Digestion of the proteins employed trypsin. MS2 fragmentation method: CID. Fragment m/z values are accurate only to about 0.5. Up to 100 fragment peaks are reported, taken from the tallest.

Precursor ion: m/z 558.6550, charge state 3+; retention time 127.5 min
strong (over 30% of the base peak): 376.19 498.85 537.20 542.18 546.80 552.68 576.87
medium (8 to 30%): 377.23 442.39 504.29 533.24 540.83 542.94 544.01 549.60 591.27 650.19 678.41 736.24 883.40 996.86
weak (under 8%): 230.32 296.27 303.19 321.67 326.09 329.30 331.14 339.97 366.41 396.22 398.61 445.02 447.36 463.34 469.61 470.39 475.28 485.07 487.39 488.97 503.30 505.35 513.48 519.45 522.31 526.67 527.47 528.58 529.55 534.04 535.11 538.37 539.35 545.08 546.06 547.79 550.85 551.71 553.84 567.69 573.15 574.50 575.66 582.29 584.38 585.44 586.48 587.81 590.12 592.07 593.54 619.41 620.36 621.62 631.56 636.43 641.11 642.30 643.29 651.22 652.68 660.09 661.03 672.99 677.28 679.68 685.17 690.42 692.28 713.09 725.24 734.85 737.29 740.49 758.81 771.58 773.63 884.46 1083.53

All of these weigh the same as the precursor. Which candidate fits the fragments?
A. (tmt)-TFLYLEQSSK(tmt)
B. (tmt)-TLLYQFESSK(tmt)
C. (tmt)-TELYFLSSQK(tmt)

The answer is C, (tmt)-TELYFLSSQK(tmt). The b and y ion matches total 9 for A, 5 for B and 15 for C.

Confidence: confident, 99%
Peaks accounted for:
- 303.19: a1
- 331.14: b1
- 376.19: y1
- 377.23: y1 M+1
- 396.22: y5^2
- 442.39: b5^2
- 498.85: b6^2
- 504.29: y2
- 505.35: y2 M+1
- 533.24: b7-H2O^2
- 542.18: b7^2
- 552.68: precursor-H2O^3
- 576.87: b8-H2O^2
- 591.27: y3
- 592.07: y3 M+1
- 650.19: b9^2
- 678.41: y4
- 736.24: b4
- 737.29: b4 M+1
- 883.40: b5
- 884.46: b5 M+1
- 1083.53: b7